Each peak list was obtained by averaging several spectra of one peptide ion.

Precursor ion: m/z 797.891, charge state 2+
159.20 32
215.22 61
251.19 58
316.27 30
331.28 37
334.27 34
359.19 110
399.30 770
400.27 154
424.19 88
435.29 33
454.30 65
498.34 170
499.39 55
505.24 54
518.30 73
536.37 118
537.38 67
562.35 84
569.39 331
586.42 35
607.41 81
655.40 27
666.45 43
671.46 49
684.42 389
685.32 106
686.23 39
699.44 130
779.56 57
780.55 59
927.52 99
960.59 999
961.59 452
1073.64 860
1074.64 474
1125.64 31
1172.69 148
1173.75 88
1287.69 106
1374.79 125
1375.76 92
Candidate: GYSDVLYLDAVHDK (confidence 99%)
Modified residues: none
Monoisotopic mass: 1593.7675 Da
Assigned peaks:
399.30 → y3
498.34 → y4
569.39 → y5
684.42 → y6
960.59 → y8
1073.64 → y9
1172.69 → y10
1287.69 → y11
1374.79 → y12
666.45 → y6-H2O
779.56 → y7-H2O
505.24 → b5-NH3
607.41 → a6
400.27 → y3 isotope
499.39 → y4 isotope
685.32 → y6 isotope
961.59 → y8 isotope
1074.64 → y9 isotope
1173.75 → y10 isotope
1375.76 → y12 isotope

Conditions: Species sampled: Zea mays. The experiment used HCD for fragmentation. The fragment scans are low resolution (about ±0.5 m/z).